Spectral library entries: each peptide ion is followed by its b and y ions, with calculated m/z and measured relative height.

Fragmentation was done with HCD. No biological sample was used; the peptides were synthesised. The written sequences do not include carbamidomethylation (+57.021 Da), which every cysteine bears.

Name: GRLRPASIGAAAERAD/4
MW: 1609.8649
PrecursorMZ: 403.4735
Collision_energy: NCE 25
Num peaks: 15
134.04 5 y1
205.08 1 y2
281.14 9 y5^2
316.65 3 y6^2
361.18 9 y3
369.72 5 b7^2
426.26 3 b8^2
454.77 48 b9^2
469.60 2 b14^3
490.23 33 y4
490.29 100 b10^2
493.28 1 b15^3
525.81 42 b11^2
561.26 43 y5
632.30 11 y6

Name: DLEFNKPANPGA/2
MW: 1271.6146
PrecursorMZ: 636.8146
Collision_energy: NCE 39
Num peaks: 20
147.08 3 y2
229.12 49 b2
244.13 100 y3
358.16 26 b3
374.19 1 b6^2
429.21 1 y5
458.23 1 b8^2
458.24 1 y9^2
505.23 3 b4
526.26 15 y6
592.29 1 b11^2
619.27 1 b5
654.36 6 y7
747.37 1 b6
768.40 3 y8
844.42 1 b7
915.46 4 b8
915.47 4 y9
1029.50 2 b9
1044.51 1 y10

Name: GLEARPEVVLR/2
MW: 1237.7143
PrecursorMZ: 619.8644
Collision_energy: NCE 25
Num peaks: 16
171.11 7 b2
175.12 28 y1
288.20 2 y2
300.16 3 b3
371.19 2 b4
387.27 2 y3
426.73 2 b8^2
470.29 100 y8^2
476.27 2 b9^2
486.34 15 y4
527.29 8 b5
712.44 25 y6
753.39 11 b7
852.46 6 b8
951.53 11 b9
1064.61 21 b10

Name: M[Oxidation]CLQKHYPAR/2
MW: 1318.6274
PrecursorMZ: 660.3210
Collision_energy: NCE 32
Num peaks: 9
175.12 26 y1
308.07 29 b2
343.21 79 y3
421.16 32 b3
506.27 72 y4
586.80 34 y9^2
643.33 100 y5
771.43 66 y6
899.48 50 y7

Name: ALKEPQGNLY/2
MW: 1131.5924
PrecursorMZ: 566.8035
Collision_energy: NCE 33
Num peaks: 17
182.08 100 y1
185.13 34 b2
295.17 33 y2
313.22 12 b3
334.19 4 b6^2
419.72 9 b8^2
442.27 41 b4
466.23 5 y4
476.27 5 b9^2
539.32 5 b5
594.29 5 y5
667.38 15 b6
691.34 36 y6
724.40 12 b7
838.44 61 b8
948.48 41 y8
951.53 14 b9

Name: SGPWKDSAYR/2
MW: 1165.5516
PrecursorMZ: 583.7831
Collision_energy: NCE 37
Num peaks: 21
145.06 5 b2
175.12 24 y1
242.11 25 b3
338.18 5 y2
370.19 4 y6^2
409.22 6 y3
428.19 5 b4
463.23 11 y7^2
496.25 68 y4
511.76 36 y8^2
540.27 24 y9^2
556.29 1 b5
611.28 97 y5
671.31 3 b6
739.37 100 y6
758.35 1 b7
829.38 2 b8
925.45 55 y7
992.45 1 b9
1022.51 7 y8
1079.53 1 y9

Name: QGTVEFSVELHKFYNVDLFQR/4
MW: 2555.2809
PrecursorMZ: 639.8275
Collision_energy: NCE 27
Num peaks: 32
175.12 12 y1
186.09 9 b2
225.63 4 y3^2
303.18 8 y2
386.20 4 b4
389.22 7 y6^2
450.25 42 y3
489.59 5 y11^3
527.28 11 y12^3
563.33 49 y4
570.30 14 y13^3
601.30 5 y9^2
603.32 9 y14^3
632.33 38 y15^3
665.35 14 y10^2
678.35 100 b12^2
678.36 100 y5
681.35 81 y16^3
724.37 65 y17^3
733.88 40 y11^2
757.39 22 y18^3
777.43 19 y6
790.42 29 y12^2
791.07 8 y19^3
854.94 34 y13^2
891.47 12 y7
904.48 11 y14^2
939.97 7 b16^2
947.99 21 y15^2
1021.53 10 y16^2
1086.05 10 y17^2
1201.60 6 y9